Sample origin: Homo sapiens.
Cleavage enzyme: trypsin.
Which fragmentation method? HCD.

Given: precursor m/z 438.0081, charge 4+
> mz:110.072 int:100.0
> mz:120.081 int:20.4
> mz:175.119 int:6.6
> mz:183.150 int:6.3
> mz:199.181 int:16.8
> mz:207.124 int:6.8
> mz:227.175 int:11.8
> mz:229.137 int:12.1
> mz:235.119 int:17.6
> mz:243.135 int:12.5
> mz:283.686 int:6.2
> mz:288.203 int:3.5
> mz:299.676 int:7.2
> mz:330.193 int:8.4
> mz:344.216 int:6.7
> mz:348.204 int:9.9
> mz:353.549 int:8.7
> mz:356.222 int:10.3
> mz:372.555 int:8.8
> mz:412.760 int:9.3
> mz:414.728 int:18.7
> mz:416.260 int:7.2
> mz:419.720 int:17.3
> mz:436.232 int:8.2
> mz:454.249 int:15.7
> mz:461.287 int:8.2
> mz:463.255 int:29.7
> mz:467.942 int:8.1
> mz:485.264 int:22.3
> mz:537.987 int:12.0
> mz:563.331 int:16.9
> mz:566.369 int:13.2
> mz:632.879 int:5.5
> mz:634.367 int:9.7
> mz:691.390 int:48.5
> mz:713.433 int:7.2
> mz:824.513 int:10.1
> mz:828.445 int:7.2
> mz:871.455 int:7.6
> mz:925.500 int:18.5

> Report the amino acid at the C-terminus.
R (arginine).

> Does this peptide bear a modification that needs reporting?
No modification to report.

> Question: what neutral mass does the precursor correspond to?
Subtract 1.00728 from the m/z and multiply the result by 4: 1748.003 Da.

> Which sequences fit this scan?
HPLHLLIPHGAFQIR - firm, 99%

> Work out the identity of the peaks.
[(175.119, "y1"), (288.203, "y2"), (416.260, "y3"), (563.331, "y4"), (634.367, "y5"), (691.390, "y6"), (828.445, "y7"), (414.728, "y7 2+"), (925.500, "y8"), (463.255, "y8 2+"), (632.879, "y11 2+"), (467.942, "y12 3+"), (537.987, "y14 3+"), (235.119, "b2"), (348.204, "b3"), (485.264, "b4"), (243.135, "b4 2+"), (299.676, "b5 2+"), (356.222, "b6 2+"), (824.513, "b7"), (412.760, "b7 2+"), (461.287, "b8 2+"), (353.549, "b9 3+"), (372.555, "b10 3+"), (330.193, "b3-H2O"), (207.124, "a2"), (199.181, "internal LL-CO"), (227.175, "internal LL"), (110.072, "imm. H"), (120.081, "imm. F")]

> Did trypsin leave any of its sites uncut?
No missed sites.